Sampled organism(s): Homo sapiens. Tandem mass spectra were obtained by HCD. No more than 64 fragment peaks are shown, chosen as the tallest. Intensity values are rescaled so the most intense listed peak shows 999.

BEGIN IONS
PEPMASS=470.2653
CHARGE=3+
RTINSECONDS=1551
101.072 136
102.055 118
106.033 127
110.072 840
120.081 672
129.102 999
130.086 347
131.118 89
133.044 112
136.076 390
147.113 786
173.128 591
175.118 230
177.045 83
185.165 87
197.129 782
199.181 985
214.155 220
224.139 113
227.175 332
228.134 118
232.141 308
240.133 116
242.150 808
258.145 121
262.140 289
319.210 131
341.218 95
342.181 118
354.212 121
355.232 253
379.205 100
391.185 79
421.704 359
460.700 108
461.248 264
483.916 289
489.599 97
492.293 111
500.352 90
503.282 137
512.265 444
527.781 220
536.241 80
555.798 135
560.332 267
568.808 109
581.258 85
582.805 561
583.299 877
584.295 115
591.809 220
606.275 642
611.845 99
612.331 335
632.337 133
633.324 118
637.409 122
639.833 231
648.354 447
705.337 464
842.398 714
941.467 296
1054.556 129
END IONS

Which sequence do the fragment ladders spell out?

The precursor sits at m/z 470.2653 with charge 3+, so the neutral mass is 1407.774 Da.

y series read C-terminus first; origin at water plus a proton (19.018):
y1 147.113: +128.095 = K
y2 262.140: +115.027 = D
y3 391.185: +129.045 = E
y5 606.275: +215.090 = a gap that could be N + T, or Q + S
y6 705.337: +99.062 = V
y7 842.398: +137.061 = H
y8 941.467: +99.069 = V
y9 1054.556: +113.089 = L/I
Remaining mass between the last y ion and MH+: 354.23 = an unresolved gap

b series, read from the N-terminus, starting from a proton (1.007):
b2 227.175: +226.168 = possibly L/I + L/I
b3 355.232: +128.057 = Q

Together the steps give [226.168 Da]QLVHV[215.090 Da]EDK, with each open stretch written as its mass. L is written for L/I.

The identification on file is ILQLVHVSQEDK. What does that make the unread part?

The gap of 226.168 is IL, calculated 226.168.
The gap of 215.090 is SQ, calculated 215.091.
Total: 1407.772 Da calculated, 1407.774 Da from the precursor.

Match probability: 0.99
What each peak is: y1 at 147.11, y2 at 262.14, y3 at 391.19, y5 at 606.28, y6 at 705.34, y7 at 842.40, y7++ at 421.70, y8 at 941.47, y9 at 1054.56, y9++ at 527.78, y10++ at 591.81, y11++ at 648.35, b2 at 227.18, b3 at 355.23, y1-H2O at 129.10, y1-NH3 at 130.09, y10-H2O++ at 582.81, y10-NH3++ at 583.30, y11-NH3++ at 639.83, a2 at 199.18, int. LQ-CO at 214.16, int. LQ at 242.15, int. QLV at 341.22, imm Q at 101.07, imm E at 102.06, imm H at 110.07